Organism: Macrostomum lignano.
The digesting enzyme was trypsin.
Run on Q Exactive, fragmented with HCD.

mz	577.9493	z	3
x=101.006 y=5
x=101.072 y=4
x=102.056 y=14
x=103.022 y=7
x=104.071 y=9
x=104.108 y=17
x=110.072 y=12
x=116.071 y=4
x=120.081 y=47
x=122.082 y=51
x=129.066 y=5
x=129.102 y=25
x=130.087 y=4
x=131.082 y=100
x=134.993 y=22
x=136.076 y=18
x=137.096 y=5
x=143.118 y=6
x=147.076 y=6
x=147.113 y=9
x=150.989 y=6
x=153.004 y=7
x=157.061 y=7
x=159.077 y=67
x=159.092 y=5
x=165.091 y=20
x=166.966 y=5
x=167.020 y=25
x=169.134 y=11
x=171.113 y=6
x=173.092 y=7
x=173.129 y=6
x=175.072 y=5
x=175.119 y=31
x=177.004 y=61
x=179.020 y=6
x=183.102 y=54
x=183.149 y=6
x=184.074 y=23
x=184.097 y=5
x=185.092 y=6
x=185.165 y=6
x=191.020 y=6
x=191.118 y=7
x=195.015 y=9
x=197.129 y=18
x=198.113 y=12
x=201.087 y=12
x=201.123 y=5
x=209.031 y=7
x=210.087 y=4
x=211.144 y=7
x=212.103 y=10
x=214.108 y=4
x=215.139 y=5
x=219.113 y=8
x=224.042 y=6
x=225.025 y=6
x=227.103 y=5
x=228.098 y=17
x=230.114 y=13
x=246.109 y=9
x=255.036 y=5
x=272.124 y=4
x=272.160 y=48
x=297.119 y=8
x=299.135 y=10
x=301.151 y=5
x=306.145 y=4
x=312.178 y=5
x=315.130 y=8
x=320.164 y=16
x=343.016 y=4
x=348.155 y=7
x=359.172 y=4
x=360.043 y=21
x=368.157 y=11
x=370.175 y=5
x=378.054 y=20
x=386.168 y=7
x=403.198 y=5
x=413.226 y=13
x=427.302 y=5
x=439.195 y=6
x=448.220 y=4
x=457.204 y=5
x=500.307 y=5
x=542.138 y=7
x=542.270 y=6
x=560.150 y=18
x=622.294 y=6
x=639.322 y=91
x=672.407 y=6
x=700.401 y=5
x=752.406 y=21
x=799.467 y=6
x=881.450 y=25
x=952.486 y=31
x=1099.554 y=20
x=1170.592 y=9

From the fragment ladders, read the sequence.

The precursor, m/z 577.9493 with charge state 3+, has neutral mass 1730.826 Da.

With water plus a proton (19.018) as the starting point, the y ladder from the C-terminus reads:
y1 175.119: +156.101 = R
y2 312.178: +137.059 = H
y3 413.226: +101.048 = T
y4 542.270: +129.044 = E
y5 639.322: +97.052 = P
y6 752.406: +113.084 = L/I
y7 881.450: +129.044 = E
y8 952.486: +71.036 = A
y9 1099.554: +147.068 = F
y10 1170.592: +71.038 = A
From the last y ion to the intact peptide (MH+): 561.24 = an unresolved gap

b ions read from the N-terminal end; the starting point is a proton (1.007):
b2 159.077: +158.070 = a gap (could be A + S, or G + T, in either order)
b3 246.109: +87.032 = S

Given the precursor mass, the b ion at 246.109 and the y ion at 1170.592 break bonds that are 316.14 apart: a gap (could be C(+57.02) + R, in either order)

These steps get as far as {158.070}S{316.14}AFAELPETHR, leaving the gaps open. Each L may be isoleucine.

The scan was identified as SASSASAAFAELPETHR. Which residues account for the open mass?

The gap of 158.070 is SA, calculated 158.069.
The gap of 316.14 is SASA, calculated 316.138.
Whole peptide: calculated 1730.822 Da, measured 1730.826.

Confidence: firm, 99%
Matched peaks: [(102.056, "Imm-E"), (110.072, "Imm-H"), (120.081, "Imm-F"), (131.082, "a2"), (159.077, "b2"), (175.119, "y1"), (198.113, "y3-H2O(2+)"), (212.103, "internal ASA-H2O"), (228.098, "b3-H2O"), (230.114, "internal ASA"), (246.109, "b3"), (301.151, "internal ASAA"), (312.178, "y2"), (315.130, "b4-H2O"), (320.164, "y5(2+)"), (348.155, "internal FAE"), (368.157, "internal ETH"), (386.168, "b5-H2O"), (413.226, "y3"), (542.270, "y4"), (622.294, "y5-NH3"), (639.322, "y5"), (752.406, "y6"), (881.450, "y7"), (952.486, "y8"), (1099.554, "y9"), (1170.592, "y10")]